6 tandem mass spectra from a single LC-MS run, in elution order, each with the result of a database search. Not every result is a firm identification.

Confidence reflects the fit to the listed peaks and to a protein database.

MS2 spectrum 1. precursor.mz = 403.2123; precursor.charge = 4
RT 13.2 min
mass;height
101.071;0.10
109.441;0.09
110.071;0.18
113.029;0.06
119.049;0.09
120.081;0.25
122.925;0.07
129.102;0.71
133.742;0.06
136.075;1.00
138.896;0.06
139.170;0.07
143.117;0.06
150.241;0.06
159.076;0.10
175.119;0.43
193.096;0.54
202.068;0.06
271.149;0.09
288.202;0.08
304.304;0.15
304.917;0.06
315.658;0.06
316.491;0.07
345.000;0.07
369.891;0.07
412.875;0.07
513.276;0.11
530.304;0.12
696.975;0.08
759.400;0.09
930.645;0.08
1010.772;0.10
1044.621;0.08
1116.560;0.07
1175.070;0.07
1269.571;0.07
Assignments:
101.07	immonium Q
129.10	b2 2+
136.08	immonium Y
159.08	int(AS)
175.12	y1
288.20	y2
513.28	y4-NH3
530.30	y4
759.40	b8
Candidate: KKDTAASGYGTQNIR, probability 0.90
Bond coverage: 5 of 14

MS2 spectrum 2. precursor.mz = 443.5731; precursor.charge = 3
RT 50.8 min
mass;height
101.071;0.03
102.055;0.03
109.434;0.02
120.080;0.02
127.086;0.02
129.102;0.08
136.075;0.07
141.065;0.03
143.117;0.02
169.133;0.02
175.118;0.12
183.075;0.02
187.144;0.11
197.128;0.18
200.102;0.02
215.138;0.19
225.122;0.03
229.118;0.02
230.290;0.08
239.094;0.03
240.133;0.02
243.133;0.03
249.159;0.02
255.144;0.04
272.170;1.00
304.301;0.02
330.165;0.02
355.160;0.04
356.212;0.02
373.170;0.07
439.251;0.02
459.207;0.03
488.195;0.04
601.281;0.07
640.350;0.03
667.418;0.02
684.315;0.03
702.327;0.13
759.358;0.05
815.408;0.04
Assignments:
102.06	a1
175.12	y1
215.14	a2
225.12	b2-H2O
229.12	int(LD)
243.13	b2
255.14	y2-NH3
272.17	y2
330.17	int(TLD)
355.16	int(DEK-H2O)
356.21	b3
373.17	int(DEK)
439.25	b4-H2O
459.21	int(TLDE)
488.20	int(DEKD)
759.36	y6
Candidate: ELLTLDEKDPR, probability 0.80 / none of these, probability 0.20

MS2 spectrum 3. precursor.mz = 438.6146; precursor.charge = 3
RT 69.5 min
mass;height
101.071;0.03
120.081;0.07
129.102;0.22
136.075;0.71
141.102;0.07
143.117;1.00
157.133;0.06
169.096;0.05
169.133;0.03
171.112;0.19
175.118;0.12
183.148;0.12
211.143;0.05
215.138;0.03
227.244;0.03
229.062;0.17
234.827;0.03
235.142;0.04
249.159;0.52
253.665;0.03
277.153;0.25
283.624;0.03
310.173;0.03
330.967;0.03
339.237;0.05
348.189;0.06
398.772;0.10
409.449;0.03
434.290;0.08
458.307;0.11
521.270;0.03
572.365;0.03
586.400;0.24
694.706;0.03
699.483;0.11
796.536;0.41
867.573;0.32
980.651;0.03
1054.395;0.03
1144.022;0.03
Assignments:
136.08	immonium Y
141.10	int(AP-CO)
143.12	a2
169.10	int(AP)
171.11	b2
175.12	y1
183.15	int(PL-CO)
211.14	int(PL)
249.16	int(YI-CO)
277.15	int(YI)
339.24	int(PLK)
348.19	int(YIA)
398.77	y7 2+
434.29	y8 2+
458.31	y4
572.37	y10 2+
586.40	y5
699.48	y6
796.54	y7
867.57	y8
980.65	y9
Candidate: AVYIAPLKALVR, probability 0.99
Bond coverage: 8 of 11

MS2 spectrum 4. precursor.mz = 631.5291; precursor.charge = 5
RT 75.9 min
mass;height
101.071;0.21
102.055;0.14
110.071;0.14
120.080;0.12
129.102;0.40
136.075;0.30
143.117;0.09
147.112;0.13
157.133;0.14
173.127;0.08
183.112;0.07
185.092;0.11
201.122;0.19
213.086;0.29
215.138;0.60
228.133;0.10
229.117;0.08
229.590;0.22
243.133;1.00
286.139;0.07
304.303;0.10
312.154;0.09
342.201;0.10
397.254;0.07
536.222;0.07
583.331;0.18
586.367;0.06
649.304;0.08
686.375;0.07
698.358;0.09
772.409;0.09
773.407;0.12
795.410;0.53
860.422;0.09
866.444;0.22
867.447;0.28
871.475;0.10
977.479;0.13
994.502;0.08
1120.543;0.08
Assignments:
101.07	immonium Q
102.06	immonium E
110.07	immonium H
129.10	y1-H2O
147.11	y1
185.09	int(PD-CO)
201.12	int(EV-CO)
213.09	int(PD)
215.14	a2
228.13	int(NI)
229.12	int(EV)
243.13	b2
312.15	int(VPD)
342.20	b3
397.25	y3
536.22	int(PDWH)
583.33	y4
649.30	int(PDWHL)
698.36	y5
795.41	y6
866.44	y7
867.45	y23 3+
977.48	y8-NH3
994.50	y8
Candidate: LEVPDMNIRGPKVDVNAPDVQAPDWHLK, probability 0.90
Bond coverage: 10 of 27

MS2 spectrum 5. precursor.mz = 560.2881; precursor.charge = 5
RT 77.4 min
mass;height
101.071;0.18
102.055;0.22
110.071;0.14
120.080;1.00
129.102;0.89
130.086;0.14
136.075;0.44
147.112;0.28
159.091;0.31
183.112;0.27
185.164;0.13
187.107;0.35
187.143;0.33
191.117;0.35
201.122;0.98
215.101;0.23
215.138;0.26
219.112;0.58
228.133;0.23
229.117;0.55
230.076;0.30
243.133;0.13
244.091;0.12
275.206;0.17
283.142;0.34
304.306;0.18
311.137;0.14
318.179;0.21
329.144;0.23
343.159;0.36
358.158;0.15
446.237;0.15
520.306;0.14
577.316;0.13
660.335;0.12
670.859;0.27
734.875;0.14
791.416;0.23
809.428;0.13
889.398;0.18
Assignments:
101.07	immonium Q
102.06	immonium E
110.07	immonium H
120.08	immonium F
129.10	y1-H2O
130.09	y1-NH3
147.11	y1
159.09	immonium W
191.12	a2
219.11	b2
275.21	y2
318.18	b3
329.14	int(DVN)
343.16	int(VQD)
358.16	int(DLE)
446.24	b4
577.32	y9 2+
660.34	b6
734.88	y11 2+
791.42	y12 2+
889.40	b8
Candidate: FAVQDVNDVLDLEWDQHLEQKKK, probability 0.90
Bond coverage: 10 of 22

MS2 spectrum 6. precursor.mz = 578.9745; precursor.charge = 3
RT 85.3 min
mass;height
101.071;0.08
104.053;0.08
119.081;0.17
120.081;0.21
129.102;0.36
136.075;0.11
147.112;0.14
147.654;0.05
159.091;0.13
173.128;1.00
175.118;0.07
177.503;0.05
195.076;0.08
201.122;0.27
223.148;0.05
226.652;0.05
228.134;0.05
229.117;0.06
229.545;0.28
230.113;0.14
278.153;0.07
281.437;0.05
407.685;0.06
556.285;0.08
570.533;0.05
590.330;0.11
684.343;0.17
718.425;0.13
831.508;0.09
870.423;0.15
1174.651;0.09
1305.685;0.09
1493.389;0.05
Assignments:
101.07	immonium Q
104.05	immonium M
129.10	y1-H2O
147.11	y1
173.13	a2
201.12	b2
230.11	int(TQ)
278.15	y2
590.33	y5
718.43	y6
831.51	y7
1174.65	y10
1305.69	y11
Candidate: SLTQMEDVLKALQMK, probability 0.99
Bond coverage: 8 of 14

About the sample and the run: Species of origin: Homo sapiens. Recorded for this sample: strain: HEK293T; material: cells, streptavidin pull-down of biotinylated proteins; treatment: biotin; dose: 500 µM biotin; time: 0.5 h biotin labelling; medium: DMEM with 10% fetal bovine serum. Digested with trypsin. MS instrument: LTQ Orbitrap Velos | fragmentation: HCD.